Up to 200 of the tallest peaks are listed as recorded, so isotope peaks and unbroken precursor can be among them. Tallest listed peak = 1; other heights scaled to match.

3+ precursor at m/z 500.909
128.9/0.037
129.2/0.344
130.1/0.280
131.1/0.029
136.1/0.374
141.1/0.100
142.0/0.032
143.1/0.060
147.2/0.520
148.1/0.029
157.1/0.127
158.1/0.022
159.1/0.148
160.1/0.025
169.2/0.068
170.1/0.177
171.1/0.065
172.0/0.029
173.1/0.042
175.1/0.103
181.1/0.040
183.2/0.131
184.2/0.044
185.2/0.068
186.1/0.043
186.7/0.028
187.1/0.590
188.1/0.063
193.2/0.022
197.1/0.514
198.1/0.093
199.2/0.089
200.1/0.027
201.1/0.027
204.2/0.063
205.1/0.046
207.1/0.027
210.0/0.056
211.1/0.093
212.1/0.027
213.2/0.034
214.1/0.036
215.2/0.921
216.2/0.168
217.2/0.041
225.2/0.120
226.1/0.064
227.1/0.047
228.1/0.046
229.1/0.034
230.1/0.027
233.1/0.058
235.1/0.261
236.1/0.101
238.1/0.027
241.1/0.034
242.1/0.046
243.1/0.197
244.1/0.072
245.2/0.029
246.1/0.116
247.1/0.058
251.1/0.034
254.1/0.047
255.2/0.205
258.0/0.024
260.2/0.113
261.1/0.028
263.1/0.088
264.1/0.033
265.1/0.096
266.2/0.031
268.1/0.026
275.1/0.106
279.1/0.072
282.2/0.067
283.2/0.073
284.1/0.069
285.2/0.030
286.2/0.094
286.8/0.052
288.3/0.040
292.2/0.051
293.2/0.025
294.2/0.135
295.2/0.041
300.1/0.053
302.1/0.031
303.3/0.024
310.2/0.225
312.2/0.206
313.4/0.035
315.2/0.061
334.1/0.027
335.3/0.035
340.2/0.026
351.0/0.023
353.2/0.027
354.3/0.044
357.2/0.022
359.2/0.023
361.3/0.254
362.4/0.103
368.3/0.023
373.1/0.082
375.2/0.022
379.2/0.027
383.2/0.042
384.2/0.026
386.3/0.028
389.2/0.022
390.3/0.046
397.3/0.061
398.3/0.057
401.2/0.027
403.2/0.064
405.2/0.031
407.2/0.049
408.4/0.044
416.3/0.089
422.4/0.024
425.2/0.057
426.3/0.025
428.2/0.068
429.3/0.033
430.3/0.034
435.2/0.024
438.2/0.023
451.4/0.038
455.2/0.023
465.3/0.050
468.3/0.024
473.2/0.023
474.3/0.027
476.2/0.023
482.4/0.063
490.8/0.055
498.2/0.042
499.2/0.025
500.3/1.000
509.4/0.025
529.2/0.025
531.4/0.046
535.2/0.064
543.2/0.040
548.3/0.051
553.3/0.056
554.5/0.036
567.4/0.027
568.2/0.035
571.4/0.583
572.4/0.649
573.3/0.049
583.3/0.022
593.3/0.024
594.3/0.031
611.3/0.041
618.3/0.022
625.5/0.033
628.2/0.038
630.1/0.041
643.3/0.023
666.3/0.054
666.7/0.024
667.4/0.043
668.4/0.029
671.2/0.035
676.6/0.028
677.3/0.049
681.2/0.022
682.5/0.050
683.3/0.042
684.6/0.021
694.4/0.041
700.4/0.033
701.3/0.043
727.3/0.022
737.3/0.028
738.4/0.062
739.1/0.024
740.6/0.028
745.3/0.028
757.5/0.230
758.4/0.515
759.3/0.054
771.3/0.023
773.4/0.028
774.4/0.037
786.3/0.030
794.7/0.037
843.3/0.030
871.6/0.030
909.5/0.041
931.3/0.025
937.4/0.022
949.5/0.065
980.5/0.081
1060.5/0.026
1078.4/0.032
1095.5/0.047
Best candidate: IEYDADQLKDYK
Est. probability: 0.99
Mods: none
Elemental formula: C67H101N15O24
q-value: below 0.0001
Source protein: RNA helicase (AB1Y20_002376, A0AB34JBI8)
Protein's organism: Prymnesium parvum
Residues whose order the peaks leave open: I1-E2, D6-Q7
Assigned peaks: 129.2: y1-18; 136.1: immonium Y; 147.2: y1; 215.2: a2; 225.2: b2-18; 243.1: b2; 310.2: y2; 425.2: y3; 553.3: y4; 666.3: y5; 909.5: y7; 980.5: y8; 1095.5: y9

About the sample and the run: Derived from Prymnesium parvum. Sample conditions: strain: 12B1; material: lyophilized cell pellet; extract: tryptic peptides (urea/SDS lysate). Cleaved with trypsin. Measured on Orbitrap Fusion (HCD). Expect fragment mass errors of up to 0.5 m/z.